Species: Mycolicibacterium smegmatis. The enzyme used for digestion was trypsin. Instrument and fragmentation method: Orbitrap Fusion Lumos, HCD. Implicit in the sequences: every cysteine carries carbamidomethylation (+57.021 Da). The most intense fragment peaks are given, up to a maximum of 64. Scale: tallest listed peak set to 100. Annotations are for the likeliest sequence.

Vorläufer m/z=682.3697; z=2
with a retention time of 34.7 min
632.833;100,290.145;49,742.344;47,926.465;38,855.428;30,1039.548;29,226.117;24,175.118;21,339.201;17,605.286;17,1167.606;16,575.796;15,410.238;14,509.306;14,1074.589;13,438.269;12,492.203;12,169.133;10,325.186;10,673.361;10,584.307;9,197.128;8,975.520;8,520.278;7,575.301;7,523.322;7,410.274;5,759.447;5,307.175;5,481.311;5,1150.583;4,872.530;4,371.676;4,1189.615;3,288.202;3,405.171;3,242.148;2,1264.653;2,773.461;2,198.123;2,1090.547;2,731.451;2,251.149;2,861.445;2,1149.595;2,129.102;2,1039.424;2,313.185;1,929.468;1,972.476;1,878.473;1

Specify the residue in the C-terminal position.
R (arginine).

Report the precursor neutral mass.
1362.725 Da, found by subtracting 1.00728 from the m/z and multiplying the difference by 2.

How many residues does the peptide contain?
A total of 12 residues.

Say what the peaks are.
175.118 y1 +R | 290.145 y2 +D | 405.171 y3 +D | 492.203 y4 +S | 605.286 y5 +L | 742.344 y6 +H | 371.676 y6++ | 855.428 y7 +I | 926.465 y8 +A | 1039.548 y9 +L | 520.278 y9++ | 1167.606 y10 +Q | 584.307 y10++ | 1264.653 y11 +P | 632.833 y11++ | 197.128 b2 +VP | 325.186 b3 +Q | 438.269 b4 +L | 509.306 b5 +A | 759.447 b7 +IH | 872.530 b8 +L | 1074.589 b10 +SD | 1189.615 b11 +D | 1149.595 y10-H2O | 1150.583 y10-NH3 | 575.301 y10-H2O++ | 575.796 y10-NH3++ | 307.175 b3-H2O | 169.133 a2 | 410.274 a4 | 481.311 a5 | 731.451 a7 | 673.361 prec-H2O++ | 198.123 int. PQ-CO | 226.117 int. PQ | 242.148 int. QL | 251.149 int. IH | 313.185 int. QLA | 339.201 int. PQL | 410.238 int. PQLA | 523.322 int. PQLAI

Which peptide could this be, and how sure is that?
VPQLAIHLSDDR
Est. probability: 99%
Runners-up: -

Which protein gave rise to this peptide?
Probable M18 family aminopeptidase 2 (apeB, I7FLC6), residues 147 to 158.